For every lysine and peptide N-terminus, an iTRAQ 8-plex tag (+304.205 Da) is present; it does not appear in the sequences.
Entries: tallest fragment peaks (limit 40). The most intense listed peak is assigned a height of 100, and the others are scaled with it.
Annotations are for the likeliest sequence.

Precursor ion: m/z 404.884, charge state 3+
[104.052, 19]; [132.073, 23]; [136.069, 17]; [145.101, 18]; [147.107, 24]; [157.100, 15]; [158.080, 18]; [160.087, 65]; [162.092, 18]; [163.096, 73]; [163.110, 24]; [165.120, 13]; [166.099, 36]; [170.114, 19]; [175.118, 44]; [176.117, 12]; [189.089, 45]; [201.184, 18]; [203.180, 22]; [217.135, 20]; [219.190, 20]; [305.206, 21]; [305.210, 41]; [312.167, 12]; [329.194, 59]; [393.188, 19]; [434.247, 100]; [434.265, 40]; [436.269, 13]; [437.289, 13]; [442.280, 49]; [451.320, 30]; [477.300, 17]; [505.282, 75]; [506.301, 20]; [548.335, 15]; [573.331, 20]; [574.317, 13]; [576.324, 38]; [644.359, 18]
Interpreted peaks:
* 175.118 = y1
* 393.188 = y3
* 434.247 = b1
* 505.282 = b2
* 576.324 = b3
* 477.300 = a2
* 548.335 = a3
* 104.052 = Imm-M
* 305.210 = cleaved tag
Call: EAAMLAM(+15.99)R
Confidence: 0.90
Modified residues: oxidation on M7
Elemental formula: C43[13C]7H89N14[15N]O15S2
Matched intensity: 31%
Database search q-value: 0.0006
Taxon: Thermococcus eurythermalis
Neutral mass: 1211.630 Da

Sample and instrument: The specimen is from Thermococcus eurythermalis. Quantitative proteomics of the hyperthermophilic, piezophilic archaeon Thermococcus eurythermalis A501 under extreme stresses, here high hydrostatic pressure. Cells grown at 40 MPa (at 85°C and 95°C) were compared with the optimal condition (85°C, pH 7, 2.3% NaCl, 10 MPa), using quadruplicate cultures and 8-plex iTRAQ labelling. Sample details: strain: A501; material: cells; medium: Thermococcales rich medium; genome: CP008887-CP008888. The digest was prepared with trypsin. The data come from TripleTOF 5600.